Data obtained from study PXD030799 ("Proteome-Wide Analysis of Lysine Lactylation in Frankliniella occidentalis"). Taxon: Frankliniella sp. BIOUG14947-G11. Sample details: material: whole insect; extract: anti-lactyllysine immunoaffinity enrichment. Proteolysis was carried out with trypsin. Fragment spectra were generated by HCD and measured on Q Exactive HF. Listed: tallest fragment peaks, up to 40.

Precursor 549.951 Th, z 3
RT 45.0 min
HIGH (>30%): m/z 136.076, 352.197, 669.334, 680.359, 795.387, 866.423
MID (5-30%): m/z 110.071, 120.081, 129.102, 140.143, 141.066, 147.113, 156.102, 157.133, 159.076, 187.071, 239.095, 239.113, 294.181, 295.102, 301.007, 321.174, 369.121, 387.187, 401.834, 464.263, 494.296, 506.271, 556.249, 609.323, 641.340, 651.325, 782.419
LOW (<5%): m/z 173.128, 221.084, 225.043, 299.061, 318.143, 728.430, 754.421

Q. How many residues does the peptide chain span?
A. 14 residues in total.

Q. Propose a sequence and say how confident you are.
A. THLPGYIADADK(lac)FK
Confidence in the match: 0.90

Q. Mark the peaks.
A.
mz,ion
147.113,y1
294.181,y2
494.296,y3
609.323,y4
680.359,y5
795.387,y6
866.423,y7
239.113,b2
352.197,b3
506.271,b5
669.334,b6
782.419,b7
129.102,y1-H2O
651.325,b6-H2O
641.340,a6
754.421,a7
159.076,internal AD-CO
187.071,internal AD
318.143,internal PGY
387.187,internal ADK(lac)
110.071,immonium H
120.081,immonium F
136.076,immonium Y

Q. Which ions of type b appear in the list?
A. b2, b3, b5, b6 and b7.